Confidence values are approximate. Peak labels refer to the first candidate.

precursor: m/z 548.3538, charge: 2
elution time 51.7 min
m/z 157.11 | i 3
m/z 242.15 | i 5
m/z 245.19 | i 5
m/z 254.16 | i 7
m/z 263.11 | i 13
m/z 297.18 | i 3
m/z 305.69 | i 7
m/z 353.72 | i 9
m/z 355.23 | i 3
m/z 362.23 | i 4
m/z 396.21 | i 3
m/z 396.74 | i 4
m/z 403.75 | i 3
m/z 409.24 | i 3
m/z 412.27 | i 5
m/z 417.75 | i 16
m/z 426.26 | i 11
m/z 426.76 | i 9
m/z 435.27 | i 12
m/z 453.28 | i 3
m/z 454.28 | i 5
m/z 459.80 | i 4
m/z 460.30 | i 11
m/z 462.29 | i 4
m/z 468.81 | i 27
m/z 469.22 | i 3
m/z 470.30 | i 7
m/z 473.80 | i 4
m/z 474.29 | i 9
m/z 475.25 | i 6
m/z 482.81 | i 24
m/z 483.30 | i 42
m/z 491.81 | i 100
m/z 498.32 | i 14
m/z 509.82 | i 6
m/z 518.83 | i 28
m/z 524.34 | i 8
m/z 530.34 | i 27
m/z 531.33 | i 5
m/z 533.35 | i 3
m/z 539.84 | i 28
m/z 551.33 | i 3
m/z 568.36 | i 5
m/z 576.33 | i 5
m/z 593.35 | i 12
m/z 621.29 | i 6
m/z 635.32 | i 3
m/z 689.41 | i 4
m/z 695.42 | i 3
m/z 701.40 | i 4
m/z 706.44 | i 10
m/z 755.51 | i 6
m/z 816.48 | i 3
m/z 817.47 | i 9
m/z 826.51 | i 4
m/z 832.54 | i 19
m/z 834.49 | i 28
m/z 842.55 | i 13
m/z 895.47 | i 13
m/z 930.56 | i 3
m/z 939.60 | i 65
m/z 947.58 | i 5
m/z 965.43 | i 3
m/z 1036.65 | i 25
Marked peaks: y2 at 245.19 | y6 at 755.51 | y7 at 842.55 | y8 at 939.60 | y8²⁺ at 470.30 | b2 at 254.16 | b4 at 454.28 | b5²⁺ at 305.69 | b6²⁺ at 362.23 | b7²⁺ at 426.26 | b8²⁺ at 482.81 | y3-H2O at 355.23 | b5-NH3 at 593.35 | b5-NH3²⁺ at 297.18 | b6-NH3 at 706.44 | b6-NH3²⁺ at 353.72 | b7-NH3 at 834.49 | b7-NH3²⁺ at 417.75 | b8-NH3 at 947.58 | b8-H2O²⁺ at 473.80 | b8-NH3²⁺ at 474.29 | precursor-NH3²⁺ at 539.84 | PSLRLQ internal at 695.42
Assignment: RPSLRLQLL
Reliability: very high, 99%
Alternatives: none
Theoretical neutral mass: 1094.6924 Da; Precursor error: +0.6 ppm; Bond coverage: 8 of 8; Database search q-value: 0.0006

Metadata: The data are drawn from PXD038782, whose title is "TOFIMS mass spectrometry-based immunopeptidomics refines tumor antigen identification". Origin (species): Homo sapiens. The sample: extract: HLA ligand immunoaffinity purification; method: Orbitrap Fusion Lumos DDA. The peptides were not produced by a protease digestion step. MS2 fragmentation method: CID.